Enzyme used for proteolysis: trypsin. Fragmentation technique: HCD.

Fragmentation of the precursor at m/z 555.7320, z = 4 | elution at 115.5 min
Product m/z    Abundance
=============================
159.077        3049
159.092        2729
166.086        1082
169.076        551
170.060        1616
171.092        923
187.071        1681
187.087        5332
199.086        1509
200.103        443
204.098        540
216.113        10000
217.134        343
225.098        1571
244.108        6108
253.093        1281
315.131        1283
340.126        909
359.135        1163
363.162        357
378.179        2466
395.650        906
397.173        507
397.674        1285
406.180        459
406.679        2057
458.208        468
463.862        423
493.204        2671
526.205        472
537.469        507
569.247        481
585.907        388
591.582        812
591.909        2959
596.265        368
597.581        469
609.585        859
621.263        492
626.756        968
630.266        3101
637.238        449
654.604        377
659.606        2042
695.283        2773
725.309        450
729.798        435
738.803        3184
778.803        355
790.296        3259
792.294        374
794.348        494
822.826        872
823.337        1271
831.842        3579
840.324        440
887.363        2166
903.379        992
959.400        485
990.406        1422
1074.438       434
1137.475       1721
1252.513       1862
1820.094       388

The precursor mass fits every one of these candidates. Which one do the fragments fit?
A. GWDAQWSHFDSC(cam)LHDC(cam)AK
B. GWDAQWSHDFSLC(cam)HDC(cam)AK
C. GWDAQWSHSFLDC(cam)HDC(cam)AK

Option B.

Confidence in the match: 0.99
Matched peaks: 159.077 (internal-DA-CO) | 159.092 (W immonium) | 187.071 (internal-DA) | 200.103 (internal-AQ) | 216.113 (a2) | 225.098 (internal-SH) | 244.108 (b2) | 253.093 (internal-HD) | 315.131 (internal-DAQ) | 340.126 (internal-SHD) | 359.135 (b3) | 378.179 (y3) | 395.650 (y6++) | 463.862 (y11+++) | 493.204 (y4) | 526.205 (internal-WSHD) | 569.247 (y9++) | 597.581 (y14+++) | 621.263 (y15+++) | 626.756 (y10++) | 630.266 (y5) | 659.606 (y16+++) | 695.283 (y11++) | 729.798 (y12-H2O++) | 738.803 (y12++) | 790.296 (y6) | 822.826 (y13-H2O++) | 823.337 (y13-NH3++) | 831.842 (y13++) | 887.363 (y14-NH3++) | 903.379 (y7) | 990.406 (y8) | 1137.475 (y9) | 1252.513 (y10)